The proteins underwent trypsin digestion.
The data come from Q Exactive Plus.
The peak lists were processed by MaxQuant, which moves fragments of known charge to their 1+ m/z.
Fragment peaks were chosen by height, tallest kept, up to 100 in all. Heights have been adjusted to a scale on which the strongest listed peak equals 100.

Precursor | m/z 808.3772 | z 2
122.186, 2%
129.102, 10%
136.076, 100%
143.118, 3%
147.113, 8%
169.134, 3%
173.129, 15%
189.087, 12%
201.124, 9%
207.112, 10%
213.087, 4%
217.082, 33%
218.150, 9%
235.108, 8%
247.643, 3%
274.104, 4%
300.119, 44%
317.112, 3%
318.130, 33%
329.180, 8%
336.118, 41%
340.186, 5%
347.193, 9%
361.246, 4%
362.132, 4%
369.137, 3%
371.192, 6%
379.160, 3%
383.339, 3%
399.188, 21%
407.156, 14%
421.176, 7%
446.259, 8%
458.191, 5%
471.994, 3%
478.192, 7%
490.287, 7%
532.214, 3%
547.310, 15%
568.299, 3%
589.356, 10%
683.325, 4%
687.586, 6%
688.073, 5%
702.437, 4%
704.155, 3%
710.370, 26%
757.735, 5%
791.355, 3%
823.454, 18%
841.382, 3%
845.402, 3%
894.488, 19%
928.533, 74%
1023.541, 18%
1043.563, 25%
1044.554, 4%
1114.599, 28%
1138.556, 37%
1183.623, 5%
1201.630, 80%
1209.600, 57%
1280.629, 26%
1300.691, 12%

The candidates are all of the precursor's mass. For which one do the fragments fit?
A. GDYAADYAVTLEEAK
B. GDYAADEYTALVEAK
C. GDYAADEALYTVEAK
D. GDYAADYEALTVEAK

C fits best.

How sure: 0.99
Annotated peaks:
ion	m/z
y1 +K	147.113
y2 +A	218.150
y3 +E	347.193
y4 +V	446.259
y5 +T	547.310
y6 +Y	710.370
y7 +L	823.454
y8 +A	894.488
y9 +E	1023.541
y10 +D	1138.556
y11 +A	1209.600
y12 +A	1280.629
b3 +GDY	336.118
b4 +A	407.156
b5 +A	478.192
y1-18	129.102
y2-17	201.124
y3-18	329.180
a4	379.160
int. YA-28	207.112
int. YA	235.108
imm. Y	136.076